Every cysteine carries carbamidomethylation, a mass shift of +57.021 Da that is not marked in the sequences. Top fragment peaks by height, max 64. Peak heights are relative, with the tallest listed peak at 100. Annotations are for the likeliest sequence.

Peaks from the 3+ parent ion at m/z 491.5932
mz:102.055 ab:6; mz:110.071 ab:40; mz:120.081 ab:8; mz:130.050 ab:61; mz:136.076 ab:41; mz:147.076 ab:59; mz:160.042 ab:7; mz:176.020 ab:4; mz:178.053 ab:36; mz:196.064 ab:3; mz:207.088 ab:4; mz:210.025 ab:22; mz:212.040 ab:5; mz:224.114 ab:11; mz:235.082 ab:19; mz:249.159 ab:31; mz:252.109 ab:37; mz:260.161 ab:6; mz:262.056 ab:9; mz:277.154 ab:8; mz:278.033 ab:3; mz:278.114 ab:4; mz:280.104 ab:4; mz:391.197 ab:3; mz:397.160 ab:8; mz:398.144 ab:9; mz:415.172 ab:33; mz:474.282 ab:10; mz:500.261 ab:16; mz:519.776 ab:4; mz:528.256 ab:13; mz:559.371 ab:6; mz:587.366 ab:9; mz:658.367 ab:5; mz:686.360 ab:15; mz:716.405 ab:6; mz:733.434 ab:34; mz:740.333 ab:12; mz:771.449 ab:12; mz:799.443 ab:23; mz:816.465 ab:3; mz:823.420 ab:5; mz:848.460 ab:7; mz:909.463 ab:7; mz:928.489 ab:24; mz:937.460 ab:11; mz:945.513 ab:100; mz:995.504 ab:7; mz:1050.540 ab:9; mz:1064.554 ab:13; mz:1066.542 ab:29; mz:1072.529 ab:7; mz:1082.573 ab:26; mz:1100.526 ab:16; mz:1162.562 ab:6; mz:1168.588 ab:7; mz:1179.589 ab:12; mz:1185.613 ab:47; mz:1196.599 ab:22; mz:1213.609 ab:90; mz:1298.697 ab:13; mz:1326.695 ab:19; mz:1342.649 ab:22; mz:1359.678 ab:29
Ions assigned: 147.08: y1 +Q | 260.16: y2 +L | 733.43: y6 | 848.46: y7 +D | 945.51: y8 +P | 1082.57: y9 +H | 1359.68: y11 +YN | 277.15: b2 +LY | 391.20: b3 +N | 528.26: b4 +H | 740.33: b6 +PD | 995.50: b8 +VR | 1066.54: b9 +A | 1213.61: b10 +F | 1326.70: b11 +L | 130.05: y1-NH3 | 716.41: y6-NH3 | 928.49: y8-NH3 | 1064.55: y9-H2O | 1179.59: y10-NH3 | 1342.65: y11-NH3 | 249.16: a2 | 500.26: a4 | 1185.61: a10 | 1298.70: a11 | 224.11: int. NH-CO | 252.11: int. NH | 278.11: int. YN | 415.17: int. YNH | 474.28: int. VRAF | 686.36: int. PDVRAF | 110.07: immonium H | 120.08: immonium F | 136.08: immonium Y
Proposed peptide: LYNHPDVRAFLQ
Reliability: confident
Modified residues: none; Share of listed intensity explained: 75%; Backbone bonds with an ion: 10 of 11; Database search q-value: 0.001; Protein match: Serine/threonine-protein kinase Sgk3 (SGK3, Q96BR1); Neutral mass: 1471.758 Da

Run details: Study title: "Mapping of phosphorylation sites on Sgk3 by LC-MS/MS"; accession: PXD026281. Biological source: Homo sapiens. Sample conditions: strain: Sf9 insect cells (expression host); material: purified recombinant Sgk3 protein; extract: GluC digest. Digestion: Glu-C. For these measurements the instrument was Q Exactive. These are deconvoluted peaks, so an ion of higher charge, the precursor included, can appear at its 1+ m/z.